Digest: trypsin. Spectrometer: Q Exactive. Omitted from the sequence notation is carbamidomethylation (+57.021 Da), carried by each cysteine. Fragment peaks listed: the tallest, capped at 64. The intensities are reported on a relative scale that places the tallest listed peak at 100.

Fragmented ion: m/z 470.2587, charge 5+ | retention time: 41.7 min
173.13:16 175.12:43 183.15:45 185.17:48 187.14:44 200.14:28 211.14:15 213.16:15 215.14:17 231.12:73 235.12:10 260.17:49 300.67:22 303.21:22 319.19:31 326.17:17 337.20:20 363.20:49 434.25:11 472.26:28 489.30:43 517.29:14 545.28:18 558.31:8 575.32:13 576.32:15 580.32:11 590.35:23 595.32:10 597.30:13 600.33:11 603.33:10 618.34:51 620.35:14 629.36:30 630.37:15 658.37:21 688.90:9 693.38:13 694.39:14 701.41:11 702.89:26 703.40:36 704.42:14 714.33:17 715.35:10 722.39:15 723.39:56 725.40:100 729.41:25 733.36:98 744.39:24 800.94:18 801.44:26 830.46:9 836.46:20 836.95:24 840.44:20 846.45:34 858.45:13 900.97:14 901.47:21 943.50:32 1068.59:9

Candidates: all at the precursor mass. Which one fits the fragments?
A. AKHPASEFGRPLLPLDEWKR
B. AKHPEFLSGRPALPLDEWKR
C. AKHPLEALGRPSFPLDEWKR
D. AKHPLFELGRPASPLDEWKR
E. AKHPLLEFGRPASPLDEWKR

Choice C, AKHPLEALGRPSFPLDEWKR. In terms of matched b and y ions, the counts are 12 for A, 12 for B, 17 for C, 14 for D and 13 for E.

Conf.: 0.99
What each peak is: 175.12 y1+, 183.15 int. PL-CO, 200.14 b2+, 211.14 int. PL, 235.12 int. HP, 300.67 y4-H2O++, 303.21 y2+, 319.19 b3-H2O+, 326.17 int. PLD, 337.20 b3+, 434.25 b4+, 472.26 y7++, 489.30 y3+, 600.33 y4-H2O+, 618.34 y4+, 620.35 b12-H2O++, 629.36 b12++, 658.37 b6-H2O+, 702.89 b13++, 715.35 y5-H2O+, 729.41 b7-H2O+, 733.36 y5+, 744.39 y12++, 800.94 y13++, 801.44 y13++ 13C, 836.46 y14++, 836.95 y14++ 13C, 846.45 y6+, 900.97 y15++, 901.47 y15++ 13C, 943.50 y7+